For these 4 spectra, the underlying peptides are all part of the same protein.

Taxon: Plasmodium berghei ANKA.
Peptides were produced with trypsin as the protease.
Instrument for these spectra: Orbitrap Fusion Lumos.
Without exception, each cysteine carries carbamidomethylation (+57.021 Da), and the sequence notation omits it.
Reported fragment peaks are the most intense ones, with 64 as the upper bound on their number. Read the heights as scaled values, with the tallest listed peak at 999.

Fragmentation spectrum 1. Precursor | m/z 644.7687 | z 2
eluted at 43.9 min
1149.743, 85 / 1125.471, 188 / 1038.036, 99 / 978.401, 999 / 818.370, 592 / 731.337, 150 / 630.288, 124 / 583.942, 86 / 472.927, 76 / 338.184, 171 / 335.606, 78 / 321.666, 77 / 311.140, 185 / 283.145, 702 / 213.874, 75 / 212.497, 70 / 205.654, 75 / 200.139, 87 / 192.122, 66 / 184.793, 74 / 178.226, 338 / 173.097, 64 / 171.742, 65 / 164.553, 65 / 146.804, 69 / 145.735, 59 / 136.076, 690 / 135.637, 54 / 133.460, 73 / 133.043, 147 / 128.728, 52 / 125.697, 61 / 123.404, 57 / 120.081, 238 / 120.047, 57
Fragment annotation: 978.401: y(7), 283.145: a(2), 136.076: imm(Y), 818.370: y(6), 120.081: imm(F), 1125.471: y(8), 311.140: b(2), 338.184: y(2), 731.337: y(5), 133.043: imm(C(cam)), 630.288: y(4)
Top candidate: YFCSTYEYR
Confidence: firm, 99%

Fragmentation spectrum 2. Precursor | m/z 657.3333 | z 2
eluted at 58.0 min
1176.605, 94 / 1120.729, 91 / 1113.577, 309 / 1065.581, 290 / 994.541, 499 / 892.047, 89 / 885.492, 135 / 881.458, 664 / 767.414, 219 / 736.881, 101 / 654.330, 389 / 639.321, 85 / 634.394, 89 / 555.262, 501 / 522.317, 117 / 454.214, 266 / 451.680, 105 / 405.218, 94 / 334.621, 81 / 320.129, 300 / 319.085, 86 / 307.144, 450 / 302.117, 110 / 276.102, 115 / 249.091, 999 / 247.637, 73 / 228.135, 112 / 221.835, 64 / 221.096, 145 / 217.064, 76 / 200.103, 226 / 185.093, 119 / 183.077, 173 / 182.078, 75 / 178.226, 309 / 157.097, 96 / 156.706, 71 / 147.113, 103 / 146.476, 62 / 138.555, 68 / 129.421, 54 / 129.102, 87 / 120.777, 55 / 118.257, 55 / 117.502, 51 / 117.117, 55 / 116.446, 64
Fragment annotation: 249.091: b(2), 881.458: y(7), 555.262: y(4), 994.541: y(8), 307.144: y(2), 654.330: y(5), 320.129: b(3), 1065.581: y(9), 454.214: y(3), 767.414: y(6), 221.096: a(2), 185.093: b(2)-CH4SO, 228.135: IN internal, 302.117: b(3)-H2O, 147.113: y(1), 129.102: y(1)-H2O
Top candidate: M[Oxidation]TAINIVTFCK
Confidence: firm, 99%

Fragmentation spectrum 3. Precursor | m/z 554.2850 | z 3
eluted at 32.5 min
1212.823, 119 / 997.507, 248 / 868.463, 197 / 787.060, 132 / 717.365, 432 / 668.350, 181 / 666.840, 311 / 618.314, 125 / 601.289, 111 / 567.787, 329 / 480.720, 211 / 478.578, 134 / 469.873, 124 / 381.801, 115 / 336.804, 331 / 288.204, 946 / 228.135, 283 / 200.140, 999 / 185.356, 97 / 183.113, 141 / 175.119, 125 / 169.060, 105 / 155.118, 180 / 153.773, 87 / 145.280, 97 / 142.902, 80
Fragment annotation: 200.140: a(2), 288.204: y(2), 717.365: y(12)(2+), 567.787: y(9)(2+), 666.840: y(11)(2+), 228.135: b(2), 997.507: y(8), 868.463: y(7), 668.350: y(5), 478.578: y(12)(3+), 175.119: y(1), 618.314: y(10)(2+)
Top candidate: NITPTHESIHQDIR
Confidence: firm, 99%

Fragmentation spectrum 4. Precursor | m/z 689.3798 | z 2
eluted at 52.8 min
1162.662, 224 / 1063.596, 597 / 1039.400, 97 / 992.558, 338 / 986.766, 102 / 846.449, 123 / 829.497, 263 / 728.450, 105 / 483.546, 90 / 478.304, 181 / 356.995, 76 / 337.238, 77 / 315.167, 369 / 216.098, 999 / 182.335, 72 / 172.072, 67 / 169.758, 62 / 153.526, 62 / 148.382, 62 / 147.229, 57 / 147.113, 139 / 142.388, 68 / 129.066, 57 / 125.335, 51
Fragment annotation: 216.098: b(2), 1063.596: y(9), 315.167: b(3), 992.558: y(8), 829.497: y(7), 1162.662: y(10), 478.304: y(4), 147.113: y(1), 728.450: y(6)
Top candidate: TNVAYTHIAFIK
Confidence: firm, 99%

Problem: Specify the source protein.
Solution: P-type sodium-transporting ATPase4 (PBANKA_0610400, A0A509AJJ3).

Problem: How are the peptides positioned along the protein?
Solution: MTAINIVTFCK (674-684), TNVAYTHIAFIK (857-868), YFCSTYEYR (1283-1291), NITPTHESIHQDIR (1326-1339).

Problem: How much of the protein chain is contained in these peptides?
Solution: covered=46; length=1492 residues; coverage=3%